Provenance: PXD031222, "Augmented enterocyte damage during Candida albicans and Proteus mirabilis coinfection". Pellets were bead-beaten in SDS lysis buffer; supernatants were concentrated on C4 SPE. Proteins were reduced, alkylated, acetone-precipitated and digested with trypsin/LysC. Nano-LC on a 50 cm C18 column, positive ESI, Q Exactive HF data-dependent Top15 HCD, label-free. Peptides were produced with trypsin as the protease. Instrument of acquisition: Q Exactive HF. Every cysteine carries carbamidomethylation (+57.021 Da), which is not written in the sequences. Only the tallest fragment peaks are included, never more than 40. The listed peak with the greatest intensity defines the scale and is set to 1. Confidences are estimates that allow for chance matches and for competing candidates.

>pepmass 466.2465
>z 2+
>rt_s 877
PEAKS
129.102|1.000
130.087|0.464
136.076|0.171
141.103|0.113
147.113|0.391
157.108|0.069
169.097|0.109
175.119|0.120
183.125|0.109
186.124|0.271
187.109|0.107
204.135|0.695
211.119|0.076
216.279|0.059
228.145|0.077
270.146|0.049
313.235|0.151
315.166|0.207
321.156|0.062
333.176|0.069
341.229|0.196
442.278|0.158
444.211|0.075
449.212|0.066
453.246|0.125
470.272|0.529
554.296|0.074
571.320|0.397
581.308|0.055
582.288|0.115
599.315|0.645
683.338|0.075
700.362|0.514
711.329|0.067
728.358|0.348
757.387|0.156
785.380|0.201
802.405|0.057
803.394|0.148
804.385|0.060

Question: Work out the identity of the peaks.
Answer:
mz,ion
147.113,y(1) +K
204.135,y(2) +G
333.176,y(3) +E
228.145,b(2) +RA
341.229,b(3) +I
470.272,b(4) +E
599.315,b(5) +E
728.358,b(6) +E
785.380,b(7) +G
129.102,y(1)-H2O
130.087,y(1)-NH3
186.124,y(2)-H2O
187.109,y(2)-NH3
315.166,y(3)-H2O
444.211,y(4)-H2O
211.119,b(2)-NH3
453.246,b(4)-NH3
581.308,b(5)-H2O
582.288,b(5)-NH3
711.329,b(6)-NH3
313.235,a(3)
442.278,a(4)
571.320,a(5)
700.362,a(6)
757.387,a(7)

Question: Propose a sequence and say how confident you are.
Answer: RAIEEEGK
Conf.: 0.99
Runners-up: n/a

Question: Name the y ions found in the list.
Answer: y1, y2 and y3.